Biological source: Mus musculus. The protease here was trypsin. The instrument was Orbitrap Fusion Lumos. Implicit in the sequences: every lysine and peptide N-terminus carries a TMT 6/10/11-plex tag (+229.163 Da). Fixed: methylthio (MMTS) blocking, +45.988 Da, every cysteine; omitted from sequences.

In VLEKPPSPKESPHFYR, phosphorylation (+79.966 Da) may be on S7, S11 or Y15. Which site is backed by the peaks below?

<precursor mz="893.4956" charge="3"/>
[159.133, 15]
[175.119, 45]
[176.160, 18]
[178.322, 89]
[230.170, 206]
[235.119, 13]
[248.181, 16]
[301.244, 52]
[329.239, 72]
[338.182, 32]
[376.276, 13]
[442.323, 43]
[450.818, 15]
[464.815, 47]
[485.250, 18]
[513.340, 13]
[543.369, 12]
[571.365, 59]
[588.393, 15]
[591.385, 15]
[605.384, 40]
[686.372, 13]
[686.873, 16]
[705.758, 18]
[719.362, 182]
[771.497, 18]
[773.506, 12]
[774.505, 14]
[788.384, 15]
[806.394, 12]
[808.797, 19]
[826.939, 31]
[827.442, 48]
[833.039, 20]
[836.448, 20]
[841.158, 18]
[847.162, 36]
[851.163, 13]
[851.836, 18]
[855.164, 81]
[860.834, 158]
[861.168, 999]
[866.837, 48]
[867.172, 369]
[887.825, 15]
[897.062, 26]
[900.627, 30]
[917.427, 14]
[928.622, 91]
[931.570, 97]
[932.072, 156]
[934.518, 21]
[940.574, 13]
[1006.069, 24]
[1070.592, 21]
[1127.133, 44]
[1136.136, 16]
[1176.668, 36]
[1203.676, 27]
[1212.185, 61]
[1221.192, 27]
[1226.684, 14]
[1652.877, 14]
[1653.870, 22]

The modification lies on S11, hence VLEKPPSPKES[Phospho]PHFYR. A modification at S11 accounts for b7++ at 605.384 and b10++ at 897.062, whereas one at S7 does not. The ions y2 at 338.182, y3 at 485.250 and y5 at 719.362 fit S11 and not Y15.

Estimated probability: 99%
Assigned peaks: y1 +R at 175.119, y2 +Y at 338.182, y3 +F at 485.250, y5 +PH at 719.362, b1 +V at 329.239, b2 +L at 442.323, b3 +E at 571.365, b4 +K at 928.622, b4++ at 464.815, b5++ +P at 513.340, b7++ +PS at 605.384, b10++ +PKE at 897.062, y6-H3PO4 at 788.384, y7-H3PO4 at 917.427, y9-H3PO4++ at 686.372, y12-H3PO4 at 1652.877, y12-H3PO4++ at 826.939, b11-H3PO4++ at 931.570, a1 at 301.244, a3 at 543.369, a4 at 900.627, parent-H3PO4+++ at 860.834, parent-NH3+++ at 887.825, tag ion at 230.170, y9-H3PO4++ M+1 at 686.873, y12-H3PO4++ M+1 at 827.442, b11-H3PO4++ M+1 at 932.072, y12-H3PO4 M+1 at 1653.870